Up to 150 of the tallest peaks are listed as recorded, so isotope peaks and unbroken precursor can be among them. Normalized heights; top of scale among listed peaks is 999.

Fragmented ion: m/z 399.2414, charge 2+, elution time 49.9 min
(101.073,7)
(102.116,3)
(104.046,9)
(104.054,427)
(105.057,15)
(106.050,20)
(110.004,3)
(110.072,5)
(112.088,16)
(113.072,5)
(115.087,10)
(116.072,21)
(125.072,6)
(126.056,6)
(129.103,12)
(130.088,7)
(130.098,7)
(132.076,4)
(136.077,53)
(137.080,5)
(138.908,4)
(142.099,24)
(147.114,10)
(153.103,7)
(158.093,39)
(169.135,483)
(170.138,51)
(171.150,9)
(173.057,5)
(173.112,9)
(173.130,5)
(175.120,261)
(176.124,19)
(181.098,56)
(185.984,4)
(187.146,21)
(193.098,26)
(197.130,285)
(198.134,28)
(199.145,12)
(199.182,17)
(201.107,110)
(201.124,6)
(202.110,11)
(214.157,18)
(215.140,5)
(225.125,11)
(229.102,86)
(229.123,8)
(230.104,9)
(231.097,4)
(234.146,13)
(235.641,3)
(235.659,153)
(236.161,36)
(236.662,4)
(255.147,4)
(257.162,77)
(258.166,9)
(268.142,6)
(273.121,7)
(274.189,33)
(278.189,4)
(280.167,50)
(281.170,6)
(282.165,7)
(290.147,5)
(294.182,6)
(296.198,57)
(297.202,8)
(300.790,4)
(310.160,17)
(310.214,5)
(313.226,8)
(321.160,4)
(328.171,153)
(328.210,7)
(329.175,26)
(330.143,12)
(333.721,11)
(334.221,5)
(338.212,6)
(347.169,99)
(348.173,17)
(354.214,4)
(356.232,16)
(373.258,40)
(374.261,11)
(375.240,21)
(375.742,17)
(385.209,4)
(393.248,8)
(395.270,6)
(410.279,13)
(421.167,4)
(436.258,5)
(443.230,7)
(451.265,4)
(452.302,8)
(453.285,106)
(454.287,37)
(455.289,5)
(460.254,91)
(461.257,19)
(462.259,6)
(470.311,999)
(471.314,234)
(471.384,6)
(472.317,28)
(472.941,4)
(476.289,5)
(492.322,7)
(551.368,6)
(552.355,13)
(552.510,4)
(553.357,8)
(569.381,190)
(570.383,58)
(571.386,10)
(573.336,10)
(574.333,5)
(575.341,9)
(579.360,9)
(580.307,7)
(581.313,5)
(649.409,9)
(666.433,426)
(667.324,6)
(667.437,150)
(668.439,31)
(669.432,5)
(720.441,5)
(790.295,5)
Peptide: MPVPVVR
Confidence in the match: 0.99
Next best: none
Elemental formula: C36H64N10O8S
Theoretical neutral mass: 796.4629 Da
Intensity explained: 83%
Bond coverage: 6 of 6
Protein: fumarate hydratase (FUM12, A0A1D8PKV4)
Location: 65-71
Neutral mass: 796.468 Da
Annotation:
- 175.12: y1
- 274.19: y2
- 373.26: y3
- 470.31: y4
- 235.66: y4++
- 569.38: y5
- 666.43: y6
- 333.72: y6++
- 229.10: b2
- 328.17: b3
- 158.09: y1-NH3
- 257.16: y2-NH3
- 356.23: y3-NH3
- 452.30: y4-H2O
- 453.29: y4-NH3
- 552.36: y5-NH3
- 649.41: y6-NH3
- 310.16: b3-H2O
- 201.11: a2
- 169.14: int. PV-CO
- 171.15: int. VV-CO
- 197.13: int. PV
- 199.15: int. VV
- 294.18: int. PVP
- 296.20: int. VPV
- 395.27: int. VPVV
- 492.32: int. PVPVV
- 104.05: immonium M
- 112.09: immonium R-NH3
- 105.06: immonium M isotope
- 170.14: int. PV-CO isotope
- 176.12: y1 isotope
- 198.13: int. PV isotope
- 202.11: a2 isotope
- 230.10: b2 isotope
- 236.16: y4++ isotope
- 236.66: y4++ 2nd isotope
- 258.17: y2-NH3 isotope
- 297.20: int. VPV isotope
- 329.18: b3 isotope
- 334.22: y6++ isotope
- 374.26: y3 isotope
- 454.29: y4-NH3 isotope
- 455.29: y4-NH3 2nd isotope
- 471.31: y4 isotope
- 472.32: y4 2nd isotope
- 553.36: y5-NH3 isotope
- 570.38: y5 isotope
- 571.39: y5 2nd isotope
- 667.44: y6 isotope
- 668.44: y6 2nd isotope

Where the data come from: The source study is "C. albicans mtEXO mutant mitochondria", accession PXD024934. This sample is of Candida albicans origin. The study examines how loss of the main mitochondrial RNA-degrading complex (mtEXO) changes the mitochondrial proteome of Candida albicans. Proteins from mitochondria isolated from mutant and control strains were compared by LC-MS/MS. Sample conditions: material: isolated mitochondria; extract: FASP trypsin digest. The peptides result from digestion with trypsin. Acquired on LTQ Orbitrap Elite with HCD.